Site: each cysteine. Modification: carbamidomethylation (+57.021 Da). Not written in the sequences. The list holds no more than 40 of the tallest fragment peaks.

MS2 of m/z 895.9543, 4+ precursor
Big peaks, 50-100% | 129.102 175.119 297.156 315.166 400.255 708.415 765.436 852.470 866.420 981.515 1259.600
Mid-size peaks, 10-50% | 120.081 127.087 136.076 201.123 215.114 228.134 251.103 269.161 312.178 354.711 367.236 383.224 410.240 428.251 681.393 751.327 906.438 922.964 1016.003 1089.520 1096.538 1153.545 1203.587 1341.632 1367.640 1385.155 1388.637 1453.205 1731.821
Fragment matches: 120.081: imm. F | 136.076: imm. Y | 175.119: y(1) | 201.123: internal SI | 228.134: b(3) | 297.156: b(4)-H2O | 312.178: y(2) | 315.166: b(4) | 354.711: y(6)^2 | 383.224: y(7)^2 | 400.255: a(5) | 410.240: b(5)-H2O | 428.251: b(5) | 681.393: b(8)-H2O | 708.415: y(6) | 765.436: y(7) | 852.470: y(8) | 866.420: y(15)^2 | 922.964: y(16)^2 | 981.515: y(9) | 1016.003: y(17)^2 | 1089.520: y(18)^2 | 1096.538: y(10) | 1153.545: y(19)^2 | 1259.600: y(11) | 1341.632: y(22)^2 | 1385.155: y(23)^2 | 1388.637: y(12) | 1731.821: y(15)
Proposed sequence: IGGSILASLSTFQQM[Oxidation]WISKQEYDESGPSIVHR
Estimated probability: 99%
Mods: oxidation on M15
Backbone bonds with an ion: 19 of 31
Neutral mass: 3579.788 Da

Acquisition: Species sampled: Homo sapiens. Sample details: clinical group: histologically normal; time: adult; material: natural killer cells; extract: basic reversed-phase peptide fractionation; method: basic reversed-phase fractionation, LTQ Orbitrap Elite; fraction: 16. Frag. method: HCD.